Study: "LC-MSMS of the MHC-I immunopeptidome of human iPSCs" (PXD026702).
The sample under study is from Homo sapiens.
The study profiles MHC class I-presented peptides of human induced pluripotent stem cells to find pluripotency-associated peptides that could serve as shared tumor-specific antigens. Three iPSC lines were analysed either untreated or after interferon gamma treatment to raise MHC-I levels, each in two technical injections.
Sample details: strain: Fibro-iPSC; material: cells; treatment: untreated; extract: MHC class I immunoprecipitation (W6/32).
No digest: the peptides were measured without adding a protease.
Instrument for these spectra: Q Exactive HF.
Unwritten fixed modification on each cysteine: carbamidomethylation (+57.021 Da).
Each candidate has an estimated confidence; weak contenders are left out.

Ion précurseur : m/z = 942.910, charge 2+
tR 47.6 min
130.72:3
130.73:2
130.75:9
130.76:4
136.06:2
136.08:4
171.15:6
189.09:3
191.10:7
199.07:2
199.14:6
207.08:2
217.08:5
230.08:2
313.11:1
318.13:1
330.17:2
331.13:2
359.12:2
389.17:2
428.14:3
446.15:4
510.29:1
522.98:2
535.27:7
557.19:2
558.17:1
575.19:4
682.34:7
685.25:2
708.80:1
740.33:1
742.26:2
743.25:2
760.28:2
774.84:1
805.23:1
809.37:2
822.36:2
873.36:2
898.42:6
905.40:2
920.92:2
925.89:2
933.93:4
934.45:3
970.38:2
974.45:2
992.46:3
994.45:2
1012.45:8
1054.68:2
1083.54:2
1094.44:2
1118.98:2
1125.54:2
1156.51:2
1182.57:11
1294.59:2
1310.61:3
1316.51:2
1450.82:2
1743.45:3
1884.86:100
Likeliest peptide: DTNDEQGLNSEFKSETA (confidence 99%)
Calculated monoisotopic mass: 1883.8021 Da | Backbone bonds with an ion: 11 of 16 | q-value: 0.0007 | Measured neutral mass: 1883.805 Da | Order taken from the database: D1-T2, S10-E11, K13-E15, T16-A17
Fragment ions:
- 191.10: y_2
- 535.27: y_5
- 682.34: y_6
- 898.42: y_8
- 1012.45: y_9
- 1125.54: y_10
- 1182.57: y_11
- 1310.61: y_12
- 217.08: b_2
- 331.13: b_3
- 446.15: b_4
- 575.19: b_5
- 760.28: b_7
- 873.36: b_8
- 389.17: y_4-H2O
- 994.45: y_9-H2O
- 199.07: b_2-H2O
- 313.11: b_3-H2O
- 428.14: b_4-H2O
- 557.19: b_5-H2O
- 558.17: b_5-NH3
- 685.25: b_6-H2O
- 742.26: b_7-H2O
- 743.25: b_7-NH3
- 970.38: b_9-NH3
- 189.09: a_2
- 318.13: SET internal
- 359.12: NDE internal